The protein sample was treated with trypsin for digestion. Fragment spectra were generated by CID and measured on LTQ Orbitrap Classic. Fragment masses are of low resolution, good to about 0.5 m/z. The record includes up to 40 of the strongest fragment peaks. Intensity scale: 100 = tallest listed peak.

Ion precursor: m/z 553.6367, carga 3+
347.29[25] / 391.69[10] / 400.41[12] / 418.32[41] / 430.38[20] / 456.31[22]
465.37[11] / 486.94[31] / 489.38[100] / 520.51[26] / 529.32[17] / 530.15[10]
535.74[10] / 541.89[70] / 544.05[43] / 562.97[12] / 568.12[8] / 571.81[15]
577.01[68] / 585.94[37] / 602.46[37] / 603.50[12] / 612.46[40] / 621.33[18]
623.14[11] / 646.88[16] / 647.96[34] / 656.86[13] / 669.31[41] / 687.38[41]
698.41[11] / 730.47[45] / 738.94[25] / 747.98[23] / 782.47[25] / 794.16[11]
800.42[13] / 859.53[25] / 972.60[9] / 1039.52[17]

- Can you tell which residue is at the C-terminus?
  Lysine, i.e. K.

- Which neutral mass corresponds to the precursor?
  A neutral mass of 1657.888 Da follows from (m/z − 1.00728) × 3.

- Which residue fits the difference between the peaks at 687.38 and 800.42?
  The gap amounts to 113.04; the matching residue is leucine or isoleucine (L/I) at residue mass 113.08.

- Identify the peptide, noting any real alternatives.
  EDKNSIIEQIAATVK
Reliability: 0.99

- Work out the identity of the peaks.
  489.38 = y5, 577.01 = b10-H2O^2+, 730.47 = y7, 687.38 = b6, 418.32 = y4, 612.46 = b11-H2O^2+, 585.94 = b10^2+, 602.46 = y6, 647.96 = b12-H2O^2+, 486.94 = y9^2+, 520.51 = b9-H2O^2+, 347.29 = y3, 782.47 = b7-H2O, 859.53 = y8, 747.98 = b14-H2O^2+, 456.31 = b8-H2O^2+, 430.38 = y8^2+, 621.33 = b11^2+, 529.32 = b9^2+, 1039.52 = b9-H2O, 656.86 = b12^2+, 800.42 = b7, 603.50 = y6 M+1, 698.41 = b13-H2O^2+, 465.37 = b8^2+, 972.60 = y9

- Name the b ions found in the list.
  b6, b7, b8, b9, b10, b11 and b12.

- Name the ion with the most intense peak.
  The ion y5 gives the peak at m/z 489.38; it corresponds to the last 5 residues (AATVK), charge 1+.

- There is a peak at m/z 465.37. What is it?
  The peak at m/z 465.37 comes from b8^2+, that is, the first 8 residues (EDKNSIIE), charge 2+.

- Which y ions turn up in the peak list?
  y3, y4, y5, y6, y7, y8 and y9.